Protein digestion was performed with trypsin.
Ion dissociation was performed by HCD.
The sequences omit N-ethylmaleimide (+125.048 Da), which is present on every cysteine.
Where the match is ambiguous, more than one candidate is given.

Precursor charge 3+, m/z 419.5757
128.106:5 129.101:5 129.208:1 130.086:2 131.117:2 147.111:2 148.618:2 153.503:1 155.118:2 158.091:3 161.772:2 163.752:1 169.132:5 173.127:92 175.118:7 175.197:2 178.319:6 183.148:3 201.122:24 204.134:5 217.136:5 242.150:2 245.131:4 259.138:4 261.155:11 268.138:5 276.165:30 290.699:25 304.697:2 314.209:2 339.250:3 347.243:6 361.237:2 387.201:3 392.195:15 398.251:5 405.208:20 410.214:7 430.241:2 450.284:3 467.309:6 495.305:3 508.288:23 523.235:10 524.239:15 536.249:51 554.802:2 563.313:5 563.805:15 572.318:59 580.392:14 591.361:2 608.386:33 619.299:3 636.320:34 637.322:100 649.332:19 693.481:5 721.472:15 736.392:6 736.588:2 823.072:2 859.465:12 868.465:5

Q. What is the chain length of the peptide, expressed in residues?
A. 10 residues.

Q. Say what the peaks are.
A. {"y1 +R": 175.118, "y2 +T": 276.165, "y3 +E": 405.208, "y4 +M": 536.249, "y5 +L": 649.332, "y7 +PI": 859.465, "y7++": 430.241, "y8++ +R": 508.288, "y9++ +Q": 572.318, "b2 +LQ": 242.150, "b3 +R": 398.251, "b4 +P": 495.305, "b5 +I": 608.386, "b5++": 304.697, "b6 +L": 721.472, "b6++": 361.237, "y1-NH3": 158.091, "y2-NH3": 259.138, "y3-H2O": 387.201, "y9-H2O++": 563.313, "y9-NH3++": 563.805, "b5-NH3": 591.361, "a4": 467.309, "a5": 580.392, "LM-CO internal": 217.136, "LM internal": 245.131}

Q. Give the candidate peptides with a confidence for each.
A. LQRPILMETR, 0.99